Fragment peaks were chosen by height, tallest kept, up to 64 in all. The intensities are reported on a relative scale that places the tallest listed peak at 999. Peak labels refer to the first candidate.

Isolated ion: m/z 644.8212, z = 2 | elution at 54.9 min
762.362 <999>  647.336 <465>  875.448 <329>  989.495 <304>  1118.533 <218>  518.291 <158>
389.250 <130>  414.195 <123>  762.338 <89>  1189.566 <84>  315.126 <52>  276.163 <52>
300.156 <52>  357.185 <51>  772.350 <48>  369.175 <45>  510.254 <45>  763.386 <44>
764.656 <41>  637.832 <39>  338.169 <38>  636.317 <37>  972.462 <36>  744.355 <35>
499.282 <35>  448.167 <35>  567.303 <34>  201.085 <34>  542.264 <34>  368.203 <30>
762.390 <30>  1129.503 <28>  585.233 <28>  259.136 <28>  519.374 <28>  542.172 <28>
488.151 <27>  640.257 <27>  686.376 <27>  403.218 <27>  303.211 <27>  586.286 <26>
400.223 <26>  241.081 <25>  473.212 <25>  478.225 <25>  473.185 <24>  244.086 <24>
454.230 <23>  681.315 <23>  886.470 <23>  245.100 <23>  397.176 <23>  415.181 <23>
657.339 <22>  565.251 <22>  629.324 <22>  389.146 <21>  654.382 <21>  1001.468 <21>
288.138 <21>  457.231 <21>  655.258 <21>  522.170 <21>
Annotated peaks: 762.362 y6 | 647.336 y5 | 875.448 y7 | 989.495 y8 | 1118.533 y9 | 518.291 y4 | 389.250 y3 | 414.195 b4 | 1189.566 y10 | 276.163 y2 | 300.156 b3 | 510.254 b5-NH3 | 636.317 precursor-NH3++ | 972.462 y8-NH3 | 744.355 y6-H2O | 201.085 int(AE) | 259.136 y2-NH3 | 586.286 y10-H2O++ | 397.176 b4-NH3 | 629.324 y5-H2O
Top candidate: VAENIDEELTR (0.99)
Chemical formula: C53H89N15O22 | Calculated monoisotopic mass: 1287.6307 Da | Bonds covered: 9 of 10 | Protein match: Protein sly1 (sly1, O74534) | Protein positions: 319-329 | Species: Schizosaccharomyces pombe | Residues whose order the peaks leave open: T10-R11

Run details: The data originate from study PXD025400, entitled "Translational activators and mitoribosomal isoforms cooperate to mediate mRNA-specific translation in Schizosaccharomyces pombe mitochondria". The sample is from Schizosaccharomyces pombe 927. The sample: material: mitochondria; extract: anti-cMyc immunoprecipitate. The enzyme used for digestion was trypsin. Tandem mass spectra were obtained on timsTOF Pro.